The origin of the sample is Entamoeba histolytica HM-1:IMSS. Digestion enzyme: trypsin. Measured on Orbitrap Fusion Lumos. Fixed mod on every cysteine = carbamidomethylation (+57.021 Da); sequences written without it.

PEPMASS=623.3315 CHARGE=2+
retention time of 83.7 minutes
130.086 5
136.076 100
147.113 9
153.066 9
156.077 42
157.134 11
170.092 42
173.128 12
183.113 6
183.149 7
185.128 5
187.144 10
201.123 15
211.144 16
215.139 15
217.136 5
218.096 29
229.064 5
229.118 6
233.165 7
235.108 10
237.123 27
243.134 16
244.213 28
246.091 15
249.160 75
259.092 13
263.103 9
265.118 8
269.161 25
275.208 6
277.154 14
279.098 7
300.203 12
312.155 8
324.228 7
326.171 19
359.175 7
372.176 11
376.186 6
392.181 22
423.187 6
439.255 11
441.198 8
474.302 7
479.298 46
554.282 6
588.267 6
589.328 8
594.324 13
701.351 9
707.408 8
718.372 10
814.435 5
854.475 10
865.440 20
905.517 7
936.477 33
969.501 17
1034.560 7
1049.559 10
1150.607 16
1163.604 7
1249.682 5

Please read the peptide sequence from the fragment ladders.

The 2+ precursor ion, m/z 623.3315, has neutral mass 1244.648 Da.

The y ladder begins at 19.018 (water plus a proton) and is read from the C-terminus:
y1 156.077: +137.059 = H
y2 269.161: +113.084 = L/I
y4 479.298: +210.137 = possibly L/I + P
y5 594.324: +115.026 = D
y6 707.408: +113.084 = L/I
y7 854.475: +147.067 = F
y8 969.501: +115.026 = D
What is left from the last y ion to MH+: 276.15 = possibly L/I + Y

Starting from a proton (1.007), the b series reads from the N-terminus:
b2 277.154: +276.147 = possibly L/I + Y
b3 392.181: +115.027 = D

Reading, N- to C-terminus: {276.147}DFLD{210.137}LH (unresolved stretches are given as masses). Leu and Ile weigh the same, so both are written L.

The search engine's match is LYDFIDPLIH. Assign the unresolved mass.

- LY: calculated 276.147, observed 276.147
- PL: calculated 210.137, observed 210.137
Its calculated mass is 1244.644 Da, and the precursor gives 1244.648.

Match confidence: firm
What each peak is: 136.076 imm(Y), 249.160 a2, 479.298 y4, 156.077 y1, 269.161 y2, 392.181 b3, 326.171 int IDP, 969.501 y8, 277.154 b2, 594.324 y5, 439.255 int IDPL, 854.475 y7, 707.408 y6, 324.228 int PLI, 376.186 int DFI